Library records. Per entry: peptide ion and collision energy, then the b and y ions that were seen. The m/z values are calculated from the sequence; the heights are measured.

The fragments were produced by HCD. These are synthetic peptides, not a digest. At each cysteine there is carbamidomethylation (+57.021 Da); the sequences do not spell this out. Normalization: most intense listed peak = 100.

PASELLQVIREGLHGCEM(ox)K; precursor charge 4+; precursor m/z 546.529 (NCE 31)
147.113 [14.18] "y1"
169.097 [50.10] "b2"
256.129 [10.71] "b3"
294.148 [14.38] "y2"
385.172 [11.05] "b4"
389.155 [17.61] "y6^2"
474.207 [6.23] "y8^2"
498.256 [15.72] "b5"
515.291 [8.15] "b14^3"
524.926 [6.11] "y13^3"
534.298 [3.49] "b15^3"
562.620 [15.15] "y14^3"
600.315 [16.77] "y15^3"
611.340 [7.10] "b6"
616.779 [3.93] "y10^2"
618.851 [3.85] "b11^2"
630.656 [18.36] "b17^3"
640.243 [22.28] "y5"
643.329 [14.50] "y16^3"
647.362 [11.57] "b12^2"
672.340 [100.00] "y17^3"
673.321 [24.37] "y11^2"
696.019 [62.11] "y18^3"
722.855 [25.56] "y12^2"
777.302 [5.89] "y6"
786.885 [35.45] "y13^2"
843.427 [30.05] "y14^2"
899.969 [19.08] "y15^2"
964.490 [5.68] "y16^2"

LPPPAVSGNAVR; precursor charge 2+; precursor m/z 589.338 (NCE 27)
175.119 [1.06] "y1"
211.144 [29.98] "b2"
308.197 [3.93] "b3"
435.743 [9.79] "y9^2"
484.270 [99.90] "y10^2"
516.289 [1.05] "y5"
532.796 [98.34] "y11^2"
575.355 [0.97] "b6"
603.321 [3.86] "y6"
702.389 [1.84] "y7"
773.426 [2.95] "y8"
870.479 [20.67] "y9"
967.532 [100.00] "y10"
1003.557 [0.35] "b11"
1064.585 [0.52] "y11"

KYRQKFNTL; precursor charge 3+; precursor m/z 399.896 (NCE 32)
132.102 [100.00] "y1"
233.150 [33.33] "y2"
352.714 [10.10] "b5^2"
426.248 [24.26] "b6^2"
448.267 [8.77] "b3"
453.761 [11.33] "y7^2"
483.269 [29.69] "b7^2"
533.793 [12.30] "b8^2"
535.293 [11.20] "y8^2"
576.325 [53.91] "b4"
704.420 [12.22] "b5"

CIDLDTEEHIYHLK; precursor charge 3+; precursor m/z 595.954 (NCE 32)
147.113 [26.34] "y1"
260.197 [25.83] "y2"
274.122 [19.70] "b2"
389.149 [18.12] "b3"
397.256 [14.01] "y3"
405.735 [7.60] "y6^2"
470.256 [8.35] "y7^2"
534.777 [5.55] "y8^2"
560.319 [28.56] "y4"
585.301 [28.17] "y9^2"
613.772 [4.92] "b10^2"
617.260 [2.41] "b5"
642.815 [43.77] "y10^2"
673.403 [20.02] "y5"
699.357 [30.44] "y11^2"
756.870 [100.00] "y12^2"
810.462 [20.85] "y6"
813.412 [9.72] "y13^2"
939.505 [14.84] "y7"
1068.547 [8.50] "y8"
1169.595 [7.08] "y9"
1226.536 [3.26] "b10"
1284.622 [9.99] "y10"

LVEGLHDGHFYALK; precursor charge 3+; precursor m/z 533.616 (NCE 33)
147.113 [72.17] "y1"
213.160 [49.29] "b2"
260.197 [25.39] "y2"
331.234 [15.15] "y3"
479.741 [7.11] "b9^2"
494.297 [11.55] "y4"
544.270 [59.47] "y9^2"
553.275 [10.36] "b10^2"
600.812 [15.23] "y10^2"
629.322 [48.14] "y11^2"
641.366 [11.46] "y5"
670.325 [19.43] "b12^2"
693.844 [100.00] "y12^2"
743.378 [59.81] "y13^2"
764.394 [15.23] "b7"
778.425 [17.00] "y6"
835.446 [19.24] "y7"
950.473 [28.52] "y8"
1087.532 [8.34] "y9"

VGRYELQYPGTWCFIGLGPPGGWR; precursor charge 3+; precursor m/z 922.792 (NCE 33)
175.119 [10.85] "y1"
286.651 [4.49] "y5^2"
313.198 [4.16] "b3"
335.177 [12.51] "y6^2"
359.698 [0.75] "b6^2"
361.198 [2.08] "y2"
363.688 [0.92] "y7^2"
418.220 [1.84] "y3"
423.727 [1.39] "b7^2"
475.241 [5.17] "y4"
476.262 [1.91] "b4"
505.259 [2.93] "b8^2"
572.294 [18.13] "y5"
582.296 [1.37] "b10^2"
605.304 [11.54] "b5"
632.820 [2.00] "b11^2"
669.347 [62.35] "y6"
718.388 [8.07] "b6"
725.859 [1.59] "b12^2"
726.368 [91.16] "y7"
805.875 [2.48] "b13^2"
839.452 [21.25] "y8"
846.447 [36.79] "b7"
879.433 [7.07] "y16^2"
896.474 [100.00] "y9"
1009.510 [73.34] "b8"
1156.626 [17.35] "y11"
1163.584 [6.46] "b10"
1264.632 [10.06] "b11"
1305.639 [0.97] "y22^2"
1316.657 [13.12] "y12"
1450.711 [4.03] "b12"
1502.736 [4.60] "y13"
1603.784 [1.34] "y14"
1610.742 [2.79] "b13"
1660.805 [1.49] "y15"
1757.858 [3.79] "y16"
1927.916 [1.00] "b16"

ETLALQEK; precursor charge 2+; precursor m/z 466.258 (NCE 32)
147.113 [7.43] "y1"
231.098 [8.39] "b2"
259.153 [1.45] "y4^2"
276.155 [22.23] "y2"
294.671 [0.72] "y5^2"
344.182 [1.81] "b3"
351.213 [3.07] "y6^2"
401.737 [0.19] "y7^2"
404.214 [22.88] "y3"
415.219 [0.79] "b4"
517.298 [69.09] "y4"
588.335 [100.00] "y5"
701.419 [36.96] "y6"
802.467 [4.07] "y7"

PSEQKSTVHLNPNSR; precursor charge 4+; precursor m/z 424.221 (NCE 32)
175.119 [18.86] "y1"
185.092 [15.06] "b2"
237.127 [20.25] "y4^2"
262.151 [12.01] "y2"
314.135 [10.90] "b3"
332.170 [4.54] "b9^3"
376.194 [17.60] "y3"
407.879 [3.19] "b11^3"
419.220 [18.95] "y7^2"
429.222 [2.99] "b8^2"
442.193 [9.12] "b4"
468.754 [6.29] "y8^2"
473.247 [100.00] "y4"
497.751 [23.56] "b9^2"
507.255 [3.27] "b14^3"
519.278 [6.72] "y9^2"
532.941 [7.19] "y14^3"
554.293 [9.51] "b10^2"
562.794 [18.14] "y10^2"
587.290 [39.11] "y5"
611.315 [3.42] "b11^2"
626.841 [5.99] "y11^2"
700.374 [21.01] "y6"
837.433 [6.96] "y7"

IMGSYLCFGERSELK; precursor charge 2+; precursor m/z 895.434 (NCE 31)
147.113 [26.29] "y1"
245.132 [31.84] "b2"
260.197 [38.75] "y2"
302.153 [15.23] "b3"
389.185 [12.95] "b4"
389.239 [2.23] "y3"
476.271 [9.09] "y4"
552.249 [18.27] "b5"
563.271 [5.64] "y9^2"
619.814 [14.77] "y10^2"
632.373 [18.48] "y5"
665.333 [6.27] "b6"
701.345 [16.05] "y11^2"
744.861 [16.55] "y12^2"
761.415 [6.75] "y6"
765.839 [9.39] "b13^2"
773.372 [85.01] "y13^2"
818.437 [44.41] "y7"
822.381 [2.54] "b14^2"
825.363 [2.91] "b7"
838.892 [85.21] "y14^2"
965.505 [50.05] "y8"
972.432 [1.72] "b8"
1029.453 [1.56] "b9"
1125.536 [100.00] "y9"
1158.496 [1.85] "b10"
1238.620 [64.89] "y10"
1314.597 [5.94] "b11"
1401.683 [26.66] "y11"
1488.715 [11.45] "y12"
1530.672 [31.35] "b13"
1545.737 [63.23] "y13"
1643.756 [14.09] "b14"
1676.777 [6.99] "y14"

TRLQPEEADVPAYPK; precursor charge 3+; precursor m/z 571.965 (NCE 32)
147.113 [6.26] "y1"
186.124 [0.65] "b3^2"
244.166 [39.77] "y2"
250.153 [4.93] "b4^2"
258.156 [5.34] "b2"
288.163 [19.20] "y5^2"
298.679 [5.80] "b5^2"
337.697 [1.04] "y6^2"
363.201 [7.53] "b6^2"
371.240 [6.34] "b3"
407.229 [13.27] "y3"
427.722 [9.86] "b7^2"
463.241 [5.24] "b8^2"
478.266 [6.16] "y4"
499.299 [100.00] "b4"
520.754 [1.16] "b9^2"
575.319 [81.30] "y5"
596.352 [0.85] "b5"
608.298 [4.00] "y11^2"
674.387 [12.89] "y6"
725.394 [22.67] "b6"
789.414 [20.00] "y7"
854.437 [18.29] "b7"
860.451 [18.32] "y8"
925.474 [2.61] "b8"
989.494 [14.67] "y9"
1040.501 [42.55] "b9"
1139.569 [3.54] "b10"

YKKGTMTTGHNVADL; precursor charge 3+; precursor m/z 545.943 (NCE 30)
132.102 [54.79] "y1"
247.129 [54.49] "y2"
292.166 [16.61] "b2"
318.166 [3.95] "y3"
355.189 [3.12] "b6^2"
405.713 [2.50] "b7^2"
420.261 [3.23] "b3"
464.230 [5.52] "y9^2"
477.282 [1.86] "b4"
553.277 [13.90] "b10^2"
578.330 [2.52] "b5"
580.274 [2.05] "y11^2"
610.298 [39.36] "b11^2"
659.832 [37.43] "b12^2"
668.336 [2.13] "y6"
672.832 [4.69] "y13^2"
695.351 [52.25] "b13^2"
709.370 [5.26] "b6"
725.358 [2.55] "y7"
752.864 [100.00] "b14^2"
826.405 [3.37] "y8"
1105.546 [1.99] "b10"

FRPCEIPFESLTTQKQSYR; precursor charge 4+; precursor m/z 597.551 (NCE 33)
175.119 [7.13] "y1"
281.134 [1.90] "b4^2"
304.177 [10.61] "b2"
338.182 [3.28] "y2"
341.188 [1.36] "y5^2"
345.655 [16.25] "b5^2"
402.197 [10.58] "b6^2"
405.217 [1.20] "y6^2"
425.214 [7.82] "y3"
450.723 [2.53] "b7^2"
455.741 [3.39] "y7^2"
506.265 [6.03] "y8^2"
528.939 [28.66] "y13^3"
553.273 [14.14] "y4"
561.260 [10.40] "b4"
562.807 [3.58] "y9^2"
606.323 [17.37] "y10^2"
670.844 [30.62] "y11^2"
681.368 [13.02] "y5"
690.303 [100.00] "b5"
744.378 [31.81] "y12^2"
792.904 [69.78] "y13^2"
803.387 [36.57] "b6"
809.426 [9.10] "y6"
910.474 [15.14] "y7"
1011.522 [21.81] "y8"
1047.508 [1.64] "b8"
1124.606 [5.27] "y9"
1211.638 [9.62] "y10"
1340.680 [6.62] "y11"
1487.749 [1.72] "y12"

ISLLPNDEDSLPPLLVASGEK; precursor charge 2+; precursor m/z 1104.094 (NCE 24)
147.113 [1.10] "y1"
201.123 [3.04] "b2"
314.207 [41.04] "b3"
333.177 [3.11] "y3"
420.209 [5.87] "y4"
427.292 [20.18] "b4"
491.246 [15.09] "y5"
524.344 [1.40] "b5"
590.314 [9.66] "y6"
638.387 [1.22] "b6"
703.398 [5.48] "y7"
753.414 [2.12] "b7"
816.483 [0.45] "y8"
882.457 [6.68] "b8"
890.952 [100.00] "y17^2"
913.535 [4.82] "y9"
947.494 [18.13] "y18^2"
997.484 [3.62] "b9"
1004.036 [2.42] "y19^2"
1010.588 [95.21] "y10"
1047.552 [1.08] "y20^2"
1084.516 [4.59] "b10"
1123.672 [5.27] "y11"
1197.600 [12.95] "b11"
1210.704 [6.34] "y12"
1294.652 [0.59] "b12"
1325.731 [5.54] "y13"
1454.774 [3.03] "y14"
1504.789 [0.77] "b14"
1569.801 [2.13] "y15"
1617.873 [0.89] "b15"
1683.844 [1.51] "y16"
1716.942 [1.36] "b16"
1780.896 [28.10] "y17"
1787.979 [0.23] "b17"
1893.980 [0.42] "y18"

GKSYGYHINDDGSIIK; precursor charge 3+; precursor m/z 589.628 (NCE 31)
147.113 [32.13] "y1"
186.124 [46.85] "b2"
260.197 [17.85] "y2"
397.185 [9.10] "b7^2"
517.334 [8.39] "y5"
556.291 [26.12] "y10^2"
637.822 [9.78] "y11^2"
666.333 [25.49] "y12^2"
697.802 [14.25] "b13^2"
747.388 [10.91] "y7"
747.865 [22.58] "y13^2"
754.344 [7.75] "b14^2"
791.381 [100.00] "y14^2"
793.363 [12.44] "b7"
810.886 [6.96] "b15^2"
861.431 [28.91] "y8"
974.515 [15.48] "y9"
1111.574 [7.70] "y10"